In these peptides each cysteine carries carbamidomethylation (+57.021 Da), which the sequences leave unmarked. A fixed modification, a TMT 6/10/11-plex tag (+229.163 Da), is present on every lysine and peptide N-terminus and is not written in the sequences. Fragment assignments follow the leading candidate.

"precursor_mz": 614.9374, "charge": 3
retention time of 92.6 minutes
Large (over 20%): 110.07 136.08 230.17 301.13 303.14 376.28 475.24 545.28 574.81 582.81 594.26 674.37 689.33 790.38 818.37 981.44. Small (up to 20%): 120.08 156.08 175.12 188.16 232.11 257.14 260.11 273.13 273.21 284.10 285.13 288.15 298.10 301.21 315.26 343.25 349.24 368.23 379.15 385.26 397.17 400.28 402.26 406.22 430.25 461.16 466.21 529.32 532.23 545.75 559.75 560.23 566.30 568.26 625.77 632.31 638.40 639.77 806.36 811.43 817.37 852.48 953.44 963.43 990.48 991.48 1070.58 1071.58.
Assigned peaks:
303.14 → y2
466.21 → y3
301.21 → b1
430.25 → b2
545.28 → b3
632.31 → b4
689.33 → b5
818.37 → b6
981.44 → b7
559.75 → b8++
639.77 → b9++
285.13 → y2-H2O
963.43 → b7-H2O
273.21 → a1
402.26 → a2
790.38 → a6
953.44 → a7
232.11 → int. CV-CO
260.11 → int. CV
273.13 → int. YH-CO
298.10 → int. HC
301.13 → int. YH
397.17 → int. HCV
461.16 → int. YHC
560.23 → int. YHCV
110.07 → imm H
120.08 → imm F
136.08 → imm Y
230.17 → tag ion
Candidates:
1. AEDSGEYHCVYHF	high, 99%
Molecular formula: C79[13C]4H112N19[15N]O26S
Calculated monoisotopic mass: 1841.7882 Da
Explained intensity: 63%
Specificity: one end was not made by the enzyme

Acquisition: The sample was prepared from Sus scrofa domesticus. The sample: material: lung tissue; tmt mix: control and hydrogen sulfide inhalation lung samples; fraction: fraction 4. Enzyme: trypsin. The fragmentation method was HCD, and the measurements were made on Orbitrap Fusion Lumos.